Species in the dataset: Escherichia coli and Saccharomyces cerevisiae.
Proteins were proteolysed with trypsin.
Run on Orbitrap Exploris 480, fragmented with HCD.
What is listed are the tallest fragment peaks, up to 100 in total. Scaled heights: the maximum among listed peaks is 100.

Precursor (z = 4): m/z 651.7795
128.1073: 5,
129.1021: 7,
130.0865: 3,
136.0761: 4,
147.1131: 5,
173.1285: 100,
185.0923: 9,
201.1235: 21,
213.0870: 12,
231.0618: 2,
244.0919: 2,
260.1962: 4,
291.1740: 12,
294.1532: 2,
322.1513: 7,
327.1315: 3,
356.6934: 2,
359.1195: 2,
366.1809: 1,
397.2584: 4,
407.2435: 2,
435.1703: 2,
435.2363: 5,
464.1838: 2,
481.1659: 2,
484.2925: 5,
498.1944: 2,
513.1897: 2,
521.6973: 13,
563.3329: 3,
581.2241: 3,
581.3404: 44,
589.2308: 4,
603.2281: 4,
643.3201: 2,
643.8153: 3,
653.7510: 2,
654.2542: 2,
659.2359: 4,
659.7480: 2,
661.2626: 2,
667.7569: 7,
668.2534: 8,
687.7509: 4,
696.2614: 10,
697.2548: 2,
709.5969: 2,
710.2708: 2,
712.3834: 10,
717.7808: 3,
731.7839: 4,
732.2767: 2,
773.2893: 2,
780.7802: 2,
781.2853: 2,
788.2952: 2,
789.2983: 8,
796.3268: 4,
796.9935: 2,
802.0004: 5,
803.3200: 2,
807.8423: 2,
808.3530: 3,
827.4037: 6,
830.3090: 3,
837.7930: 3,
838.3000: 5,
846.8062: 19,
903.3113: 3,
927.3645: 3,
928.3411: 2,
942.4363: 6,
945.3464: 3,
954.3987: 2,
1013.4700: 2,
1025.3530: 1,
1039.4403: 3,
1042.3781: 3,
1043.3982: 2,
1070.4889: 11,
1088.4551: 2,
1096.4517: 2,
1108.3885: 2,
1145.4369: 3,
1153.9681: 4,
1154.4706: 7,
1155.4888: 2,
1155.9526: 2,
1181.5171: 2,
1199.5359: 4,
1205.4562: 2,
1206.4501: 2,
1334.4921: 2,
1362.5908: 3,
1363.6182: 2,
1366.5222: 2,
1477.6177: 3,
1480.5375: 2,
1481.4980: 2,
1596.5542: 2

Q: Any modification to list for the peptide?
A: The answer is no.

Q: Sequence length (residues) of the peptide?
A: The peptide is 23 residues long.

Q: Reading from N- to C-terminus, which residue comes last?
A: That is lysine (K).

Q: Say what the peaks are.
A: 129.1021 is y1-H2O, 130.0865 is y1-NH3, 136.0761 is imm Y, 147.1131 is y1, 173.1285 is a2, 185.0923 is int PS, 201.1235 is b2, 213.0870 is int PD, 231.0618 is int DD, 244.0919 is int GAD, 260.1962 is y2, 291.1740 is y5^2+, 322.1513 is int PSH, 327.1315 is int PDN, 356.6934 is y6^2+, 359.1195 is int GADD, 397.2584 is y3, 435.2363 is int PSHI, 484.2925 is y4, 498.1944 is int PDNGN, 563.3329 is y5-H2O, 581.3404 is y5, 712.3834 is y6, 796.3268 is b14^2+, 802.0004 is y21^3+, 807.8423 is y14^2+, 827.4037 is y7, 942.4363 is y8, 1013.4700 is y9, 1039.4403 is y18^2+, 1070.4889 is y10, 1096.4517 is y19^2+, 1145.4369 is y20-NH3^2+, 1153.9681 is y20^2+, 1154.4706 is y20^2+ 13C, 1181.5171 is y11-H2O, 1199.5359 is y11, 1362.5908 is y12, 1477.6177 is y13

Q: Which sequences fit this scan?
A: TVPDNGNYEHDYEGADDMPSHIK
Estimated confidence: 99%
Other possibilities: none in contention

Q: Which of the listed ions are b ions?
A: b2 and b14.

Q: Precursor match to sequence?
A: Calculation gives m/z 651.7790, hence an error of +0.7 ppm.